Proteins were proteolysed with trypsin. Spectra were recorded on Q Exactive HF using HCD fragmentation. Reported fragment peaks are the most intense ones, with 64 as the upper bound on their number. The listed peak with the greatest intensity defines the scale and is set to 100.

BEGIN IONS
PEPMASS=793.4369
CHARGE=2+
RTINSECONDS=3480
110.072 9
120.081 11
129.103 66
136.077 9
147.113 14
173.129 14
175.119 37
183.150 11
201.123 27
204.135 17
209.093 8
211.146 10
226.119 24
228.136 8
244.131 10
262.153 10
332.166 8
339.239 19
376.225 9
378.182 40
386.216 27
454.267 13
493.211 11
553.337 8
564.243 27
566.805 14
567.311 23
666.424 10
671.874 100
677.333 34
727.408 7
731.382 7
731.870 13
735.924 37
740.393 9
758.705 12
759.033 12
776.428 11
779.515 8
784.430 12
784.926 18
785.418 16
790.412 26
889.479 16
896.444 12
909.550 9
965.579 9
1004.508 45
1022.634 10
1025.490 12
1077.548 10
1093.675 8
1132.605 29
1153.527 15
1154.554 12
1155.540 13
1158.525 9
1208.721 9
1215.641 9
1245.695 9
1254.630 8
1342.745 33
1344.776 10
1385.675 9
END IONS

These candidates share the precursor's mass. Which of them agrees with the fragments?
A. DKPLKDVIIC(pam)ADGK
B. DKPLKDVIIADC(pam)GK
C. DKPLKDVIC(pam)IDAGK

It is B, DKPLKDVIIADC(pam)GK.

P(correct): 90%
Matched peaks: y1-H2O 129.103, y1 147.113, internal-PL-CO 183.150, y2 204.135, internal-PL 211.146, b2-H2O 226.119, b2 244.131, internal-KPL 339.239, y3 378.182, b4 454.267, y4 493.211, internal-PLKDV 553.337, y5 564.243, y10(2+) 566.805, internal-PLKDVI 666.424, y12(2+) 671.874, y6 677.333, y13-NH3(2+) 727.408, y13(2+) 735.924, parent-H2O(2+) 784.430, parent-NH3(2+) 784.926, y7 790.412, y8 889.479, b8 909.550, y9 1004.508, b9 1022.634, b10 1093.675, y10 1132.605, y11 1245.695, y12 1342.745